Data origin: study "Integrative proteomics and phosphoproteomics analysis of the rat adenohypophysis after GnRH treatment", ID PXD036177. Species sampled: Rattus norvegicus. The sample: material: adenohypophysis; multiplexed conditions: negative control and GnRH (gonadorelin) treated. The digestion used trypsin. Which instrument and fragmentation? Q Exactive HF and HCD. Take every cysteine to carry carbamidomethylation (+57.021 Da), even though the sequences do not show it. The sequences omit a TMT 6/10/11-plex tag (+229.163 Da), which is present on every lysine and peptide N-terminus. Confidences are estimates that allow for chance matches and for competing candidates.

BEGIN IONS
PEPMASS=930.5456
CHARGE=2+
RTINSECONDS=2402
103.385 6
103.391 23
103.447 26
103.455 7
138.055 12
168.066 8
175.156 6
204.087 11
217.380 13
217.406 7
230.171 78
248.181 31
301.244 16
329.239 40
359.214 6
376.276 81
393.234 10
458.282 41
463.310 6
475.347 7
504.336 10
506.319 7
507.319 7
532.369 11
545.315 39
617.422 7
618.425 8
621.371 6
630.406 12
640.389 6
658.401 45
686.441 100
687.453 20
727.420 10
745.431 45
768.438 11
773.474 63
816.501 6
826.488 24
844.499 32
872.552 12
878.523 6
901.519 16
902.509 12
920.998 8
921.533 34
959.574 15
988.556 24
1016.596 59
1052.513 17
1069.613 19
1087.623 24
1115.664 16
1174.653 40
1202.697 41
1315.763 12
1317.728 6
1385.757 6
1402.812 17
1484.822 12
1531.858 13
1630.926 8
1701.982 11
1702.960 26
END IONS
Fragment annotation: 230.171 [cleaved tag] | 301.244 [a_1] | 329.239 [b_1] | 376.276 [y_1] | 458.282 [b_2] | 475.347 [y_2] | 532.369 [y_3] | 545.315 [b_3] | 630.406 [a_4] | 640.389 [b_4-H2O] | 658.401 [b_4] | 686.441 [y_5] | 727.420 [b_5-H2O] | 745.431 [b_5] | 773.474 [y_6] | 816.501 [a_6] | 826.488 [b_6-H2O] | 844.499 [b_6] | 901.519 [b_7] | 959.574 [y_8] | 988.556 [b_8] | 1016.596 [y_9] | 1069.613 [b_9-H2O] | 1087.623 [b_9] | 1115.664 [y_10] | 1174.653 [b_10] | 1202.697 [y_11] | 1385.757 [b_13] | 1402.812 [y_13] | 1484.822 [b_14] | 1531.858 [y_14]
Top hit: VESISVGSVSPGGVK
Estimated probability: 99%
Modifications: only the fixed ones
Elemental formula: C76[13C]8H144N18[15N]2O26
Error: -0.2 ppm
Explained intensity: 71%
Bond coverage: 13 of 14
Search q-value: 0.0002
Order taken from the database: P11-G12